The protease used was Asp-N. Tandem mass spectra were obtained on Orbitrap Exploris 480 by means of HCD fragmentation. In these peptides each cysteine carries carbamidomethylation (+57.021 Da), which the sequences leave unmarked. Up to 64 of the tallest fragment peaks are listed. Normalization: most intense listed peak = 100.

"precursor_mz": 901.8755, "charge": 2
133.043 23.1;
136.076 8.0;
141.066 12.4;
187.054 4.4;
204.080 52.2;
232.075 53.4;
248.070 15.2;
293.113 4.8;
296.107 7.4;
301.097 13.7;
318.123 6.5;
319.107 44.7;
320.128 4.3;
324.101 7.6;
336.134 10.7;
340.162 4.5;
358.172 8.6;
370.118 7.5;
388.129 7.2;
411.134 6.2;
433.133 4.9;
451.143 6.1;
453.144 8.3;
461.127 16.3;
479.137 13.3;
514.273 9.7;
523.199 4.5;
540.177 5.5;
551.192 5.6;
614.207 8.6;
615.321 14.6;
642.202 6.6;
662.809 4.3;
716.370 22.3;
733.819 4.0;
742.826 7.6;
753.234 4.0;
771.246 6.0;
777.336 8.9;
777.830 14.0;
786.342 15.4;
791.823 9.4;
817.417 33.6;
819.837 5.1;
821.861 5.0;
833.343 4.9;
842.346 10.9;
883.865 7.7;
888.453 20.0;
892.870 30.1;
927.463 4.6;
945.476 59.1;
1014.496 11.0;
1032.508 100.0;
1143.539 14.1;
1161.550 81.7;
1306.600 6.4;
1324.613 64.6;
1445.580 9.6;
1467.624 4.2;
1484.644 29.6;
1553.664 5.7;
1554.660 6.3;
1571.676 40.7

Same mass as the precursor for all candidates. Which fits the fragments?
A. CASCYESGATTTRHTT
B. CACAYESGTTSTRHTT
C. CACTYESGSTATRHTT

Choice A (CASCYESGATTTRHTT).

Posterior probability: 99%
Marked peaks: {"133.043": "a1", "136.076": "imm Y", "204.080": "a2", "232.075": "b2", "248.070": "int(SC)", "293.113": "int(YE)", "296.107": "int(CY-CO)", "301.097": "b3-H2O", "319.107": "b3", "324.101": "int(CY)", "340.162": "y3-H2O", "358.172": "y3", "411.134": "int(SCY)", "451.143": "a4", "453.144": "int(CYE)", "461.127": "b4-H2O", "479.137": "b4", "514.273": "y4", "540.177": "int(SCYE)", "614.207": "a5", "615.321": "y5", "642.202": "b5", "662.809": "y12++", "716.370": "y6", "733.819": "y13-H2O++", "742.826": "y13++", "753.234": "b6-H2O", "771.246": "b6", "777.336": "y14-H2O++", "777.830": "y14-NH3++", "786.342": "y14++", "791.823": "b14++", "817.417": "y7", "821.861": "y15++", "833.343": "b15-H2O++", "842.346": "b15++", "888.453": "y8", "892.870": "p-H2O++", "927.463": "y9-H2O", "945.476": "y9", "1014.496": "y10-H2O", "1032.508": "y10", "1143.539": "y11-H2O", "1161.550": "y11", "1306.600": "y12-H2O", "1324.613": "y12", "1445.580": "b13", "1467.624": "y13-NH3", "1484.644": "y13", "1553.664": "y14-H2O", "1554.660": "y14-NH3", "1571.676": "y14"}